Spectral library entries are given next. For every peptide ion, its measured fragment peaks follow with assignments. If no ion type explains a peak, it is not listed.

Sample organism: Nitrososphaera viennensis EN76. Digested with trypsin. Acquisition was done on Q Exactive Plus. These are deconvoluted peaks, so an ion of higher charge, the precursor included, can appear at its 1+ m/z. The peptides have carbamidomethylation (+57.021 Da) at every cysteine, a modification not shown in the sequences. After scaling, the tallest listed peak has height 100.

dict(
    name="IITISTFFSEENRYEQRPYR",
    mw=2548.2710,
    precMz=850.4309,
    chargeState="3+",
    peak_list=[(175.119,2,"y1"),(187.144,10,"int(IT-CO)"),(199.181,48,"a2"),(215.139,5,"int(IT)"),(227.175,25,"b2"),(310.212,14,"b3-H2O"),(328.223,18,"b3"),(360.201,6,"y5++"),(423.297,3,"b4-H2O"),(435.234,3,"y3"),(641.327,1,"y9++"),(719.392,2,"y5"),(1054.997,19,"y16++"),(1756.804,1,"y13-NH3"),(1773.824,4,"y13"),(1920.900,9,"y14"),(2021.952,16,"y15"),(2091.955,12,"y16-NH3"),(2205.048,6,"y17-NH3"),(2222.071,19,"y17"),(2305.088,29,"y18-H2O"),(2323.114,100,"y18"),(2436.185,10,"y19")]
)
ID confidence: very high, 99%

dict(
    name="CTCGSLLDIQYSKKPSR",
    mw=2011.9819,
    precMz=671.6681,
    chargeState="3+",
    peak_list=[(218.058,11,"int(CG)"),(229.117,9,"int(LD)"),(234.090,83,"a2"),(262.085,68,"b2"),(305.092,21,"int(CGS)"),(359.204,100,"y3"),(404.106,13,"b3-H2O"),(422.111,9,"b3"),(487.299,42,"y4"),(611.331,18,"y10++"),(615.392,18,"y5"),(667.875,59,"y11++"),(702.424,22,"y6"),(796.437,13,"y14++"),(865.490,61,"y7"),(867.953,12,"y15-NH3++"),(917.967,8,"y16-H2O++"),(993.548,46,"y8"),(1106.641,13,"y9"),(1221.648,43,"y10"),(1334.735,11,"y11"),(1447.823,16,"y12"),(1751.905,51,"y15")]
)
ID confidence: very high, 99%